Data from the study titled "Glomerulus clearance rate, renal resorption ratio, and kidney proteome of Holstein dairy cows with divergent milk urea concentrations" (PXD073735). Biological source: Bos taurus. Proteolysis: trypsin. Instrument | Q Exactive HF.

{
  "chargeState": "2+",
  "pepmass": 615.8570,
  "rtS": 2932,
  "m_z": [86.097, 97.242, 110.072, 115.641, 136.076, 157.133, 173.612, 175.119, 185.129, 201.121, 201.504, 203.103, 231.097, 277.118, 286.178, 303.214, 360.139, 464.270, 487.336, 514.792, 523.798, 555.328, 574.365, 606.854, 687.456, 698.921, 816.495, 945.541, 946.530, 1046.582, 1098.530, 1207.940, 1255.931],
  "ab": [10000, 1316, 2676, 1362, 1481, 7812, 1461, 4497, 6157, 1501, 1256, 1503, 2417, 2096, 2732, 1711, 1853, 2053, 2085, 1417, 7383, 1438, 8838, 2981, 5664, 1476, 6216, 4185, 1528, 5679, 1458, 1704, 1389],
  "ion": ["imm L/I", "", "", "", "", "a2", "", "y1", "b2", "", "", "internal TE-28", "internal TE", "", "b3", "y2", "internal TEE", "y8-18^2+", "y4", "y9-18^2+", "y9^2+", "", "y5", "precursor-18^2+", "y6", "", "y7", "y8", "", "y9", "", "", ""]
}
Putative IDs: {"ALTEELSALKR": "very strong"}
Molecular formula: C53H95N15O18; Calculated mass: 1229.6980 Da; Intensity explained: 79%; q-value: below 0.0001; Protein: Estradiol 17-beta-dehydrogenase 11 (HSD17B11, Q2KIS5); Protein positions: 214-224; Precursor neutral mass: 1229.699 Da; Residues whose order the peaks leave open: A1-L2, A8-L9